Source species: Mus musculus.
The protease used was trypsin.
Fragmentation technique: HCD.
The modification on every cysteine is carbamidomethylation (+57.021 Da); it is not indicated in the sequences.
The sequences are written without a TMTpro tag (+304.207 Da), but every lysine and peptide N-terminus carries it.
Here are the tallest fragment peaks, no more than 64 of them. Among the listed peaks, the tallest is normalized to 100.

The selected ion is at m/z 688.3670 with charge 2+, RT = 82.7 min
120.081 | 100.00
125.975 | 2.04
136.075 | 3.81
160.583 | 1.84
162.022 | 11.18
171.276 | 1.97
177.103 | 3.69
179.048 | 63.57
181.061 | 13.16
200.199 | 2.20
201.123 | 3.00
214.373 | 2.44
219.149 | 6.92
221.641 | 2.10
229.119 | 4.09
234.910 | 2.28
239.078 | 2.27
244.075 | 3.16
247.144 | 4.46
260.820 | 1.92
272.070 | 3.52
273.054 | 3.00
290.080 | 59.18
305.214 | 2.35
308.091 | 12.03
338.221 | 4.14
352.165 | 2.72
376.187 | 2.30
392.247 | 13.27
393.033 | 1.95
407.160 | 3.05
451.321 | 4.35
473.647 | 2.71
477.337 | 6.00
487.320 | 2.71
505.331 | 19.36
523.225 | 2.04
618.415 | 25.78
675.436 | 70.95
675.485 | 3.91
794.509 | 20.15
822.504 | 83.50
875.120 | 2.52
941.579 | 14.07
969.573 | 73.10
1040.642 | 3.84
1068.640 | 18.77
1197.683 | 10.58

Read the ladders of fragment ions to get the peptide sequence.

The neutral mass is 1374.719 Da for the 2+ precursor at m/z 688.3670.

y ions read from the C-terminal end; the starting point is water plus a proton (19.018):
y1 179.048: +160.030 = C(+57.02)
y2 308.091: +129.043 = E
y3 407.160: +99.069 = V
Subtract the last y ion from the whole peptide (MH+): 968.57 = a gap that this step does not resolve

b ions in order from the N-terminus, measured from a proton (1.007):
b1 392.247: +391.240 = S with the terminal +304.21
b2 505.331: +113.084 = L/I
b3 618.415: +113.084 = L/I
b4 675.436: +57.021 = G
b5 822.504: +147.068 = F
b6 969.573: +147.069 = F
b7 1068.640: +99.067 = V
b8 1197.683: +129.043 = E
The gap from the last b ion to the whole peptide (MH+, less water) is 160.03, which corresponds to C(+57.02)

The match is SIIGFFVEC (calculated mass 1374.718 Da). The steps do not tell L from I, so the letters chosen there are not shown by the ladders.

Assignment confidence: very high, 99%
Peak identities: 120.081 Imm-F, 822.504 b5, 969.573 b6, 675.436 b4, 179.048 y1, 290.080 y2-H2O, 618.415 b3, 794.509 a5, 505.331 b2, 1068.640 b7, 941.579 a6, 392.247 b1, 308.091 y2, 1197.683 b8, 219.149 int. FV-CO, 477.337 a2, 247.144 int. FV, 229.119 int. VE, 1040.642 a7, 407.160 y3, 201.123 int. VE-CO, 352.165 int. GFF, 487.320 b2-H2O, 305.214 intact tag, 376.187 int. FVE